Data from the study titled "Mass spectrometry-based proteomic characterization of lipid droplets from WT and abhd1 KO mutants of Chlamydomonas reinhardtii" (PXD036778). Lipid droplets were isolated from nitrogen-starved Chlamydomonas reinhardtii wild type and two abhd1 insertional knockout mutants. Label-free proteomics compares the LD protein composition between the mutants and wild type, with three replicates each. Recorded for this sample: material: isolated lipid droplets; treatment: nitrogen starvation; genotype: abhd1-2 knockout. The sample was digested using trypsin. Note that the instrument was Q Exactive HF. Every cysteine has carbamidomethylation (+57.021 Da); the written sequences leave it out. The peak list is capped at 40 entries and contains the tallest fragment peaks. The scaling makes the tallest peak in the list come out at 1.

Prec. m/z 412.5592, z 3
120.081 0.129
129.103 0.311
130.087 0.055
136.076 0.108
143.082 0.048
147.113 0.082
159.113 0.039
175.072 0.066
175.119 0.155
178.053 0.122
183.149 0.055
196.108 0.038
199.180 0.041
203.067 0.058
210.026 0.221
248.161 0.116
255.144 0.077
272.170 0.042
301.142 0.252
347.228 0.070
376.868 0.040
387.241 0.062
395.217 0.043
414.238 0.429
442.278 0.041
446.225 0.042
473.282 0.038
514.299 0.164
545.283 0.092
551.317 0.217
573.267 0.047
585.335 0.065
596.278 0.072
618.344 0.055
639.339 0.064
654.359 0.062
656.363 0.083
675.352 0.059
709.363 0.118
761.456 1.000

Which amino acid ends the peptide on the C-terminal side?
Lysine (K)

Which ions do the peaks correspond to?
120.08 immonium F
129.10 y1-H2O+
130.09 y1-NH3+
147.11 y1+
175.07 a2+
203.07 b2+
248.16 y2+
347.23 y3+
514.30 int PIGFV
545.28 b11++
551.32 y5+
761.46 y7+

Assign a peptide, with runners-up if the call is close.
SDGSKPIGFVTK
Chance of being right: 0.99